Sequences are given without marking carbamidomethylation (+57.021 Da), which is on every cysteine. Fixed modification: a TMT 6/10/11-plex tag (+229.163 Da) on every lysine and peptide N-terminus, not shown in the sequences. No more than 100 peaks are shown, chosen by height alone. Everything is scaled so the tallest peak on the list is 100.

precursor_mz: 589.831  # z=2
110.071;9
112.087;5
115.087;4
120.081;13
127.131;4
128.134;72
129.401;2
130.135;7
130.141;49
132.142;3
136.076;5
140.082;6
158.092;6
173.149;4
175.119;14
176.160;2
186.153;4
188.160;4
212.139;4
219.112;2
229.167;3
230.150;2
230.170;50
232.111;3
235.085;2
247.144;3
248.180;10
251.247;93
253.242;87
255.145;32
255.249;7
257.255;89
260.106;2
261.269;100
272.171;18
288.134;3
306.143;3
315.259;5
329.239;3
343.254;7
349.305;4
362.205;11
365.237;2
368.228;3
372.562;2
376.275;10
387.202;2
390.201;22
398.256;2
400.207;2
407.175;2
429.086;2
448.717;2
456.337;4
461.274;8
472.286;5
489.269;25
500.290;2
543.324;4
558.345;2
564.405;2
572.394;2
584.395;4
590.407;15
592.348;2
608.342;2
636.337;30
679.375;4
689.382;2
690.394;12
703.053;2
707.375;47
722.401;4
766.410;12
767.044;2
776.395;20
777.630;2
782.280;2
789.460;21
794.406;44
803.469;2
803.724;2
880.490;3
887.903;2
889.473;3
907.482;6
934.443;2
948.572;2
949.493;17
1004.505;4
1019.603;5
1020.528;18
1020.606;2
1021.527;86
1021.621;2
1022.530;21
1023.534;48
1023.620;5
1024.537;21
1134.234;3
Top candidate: CVFASLPR
Conf.: 99%
Modified residues: only the fixed ones
Bonds covered: 7 of 7
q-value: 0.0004
From protein: Actin-interacting protein 1 (MGAL_10B076930, A0A8B6HDB4)
Species: Mytilus galloprovincialis
Ions assigned:
ion	m/z
y1	175.119
y2	272.171
y4	472.286
y5	543.324
y6	690.394
y7	789.460
b1	390.201
b2	489.269
b3	636.337
b4	707.375
b5	794.406
b6	907.482
y1-NH3	158.092
y2-NH3	255.145
y3-NH3	368.228
b5-H2O	776.395
b6-H2O	889.473
a1	362.205
a2	461.274
a3	608.342
a4	679.375
a5	766.410
int(FAS-H2O)	288.134
int(FAS)	306.143
Imm-R-NH3	112.087
Imm-F	120.081
cleaved tag	230.170
reporter	127.131
reporter	128.134
reporter	130.135
reporter	130.141

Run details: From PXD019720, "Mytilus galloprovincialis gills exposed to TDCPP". The biological source of the sample is Mytilus galloprovincialis. Conditions of this sample: run type: fraction series; material: gills; mixed conditions: control, solvent control (acetone) and TDCPP 10 µg/L at 7 and 28 days; extract: high pH reversed-phase peptide fraction; fraction: fraction 8. Enzyme: trypsin. MS instrument: LTQ Orbitrap Elite.